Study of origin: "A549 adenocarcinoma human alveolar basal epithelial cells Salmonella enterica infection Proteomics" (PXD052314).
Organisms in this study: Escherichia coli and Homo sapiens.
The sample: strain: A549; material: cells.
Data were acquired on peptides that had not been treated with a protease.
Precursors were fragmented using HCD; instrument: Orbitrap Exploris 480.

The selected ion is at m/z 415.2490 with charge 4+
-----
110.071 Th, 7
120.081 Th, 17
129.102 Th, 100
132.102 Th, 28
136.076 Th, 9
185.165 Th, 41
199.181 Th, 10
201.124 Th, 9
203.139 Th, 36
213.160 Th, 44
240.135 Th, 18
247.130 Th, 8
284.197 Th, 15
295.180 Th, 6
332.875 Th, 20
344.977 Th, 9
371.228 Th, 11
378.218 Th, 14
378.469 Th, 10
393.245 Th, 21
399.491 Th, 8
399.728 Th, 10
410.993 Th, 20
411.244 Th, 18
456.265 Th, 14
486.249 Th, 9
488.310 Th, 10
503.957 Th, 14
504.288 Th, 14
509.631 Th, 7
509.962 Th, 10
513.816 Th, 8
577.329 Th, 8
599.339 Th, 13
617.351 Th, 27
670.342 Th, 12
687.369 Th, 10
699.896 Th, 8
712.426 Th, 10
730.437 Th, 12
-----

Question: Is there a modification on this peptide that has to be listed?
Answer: None.

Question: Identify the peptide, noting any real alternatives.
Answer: KKEETAKLIEKLDI 99%

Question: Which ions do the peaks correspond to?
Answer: {"b2²⁺": 129.10, "y1": 132.10, "y2": 247.13, "IEK internal": 371.23, "precursor-NH3⁴⁺": 410.99, "precursor-NH3⁴⁺ iso1": 411.24, "b8-NH3²⁺": 456.27, "y4": 488.31, "b13³⁺": 509.63, "b13³⁺ iso1": 509.96, "b10-NH3²⁺": 577.33, "y5-H2O": 599.34, "y5": 617.35, "b6-NH3": 670.34, "b6": 687.37, "y6-H2O": 712.43, "y6": 730.44}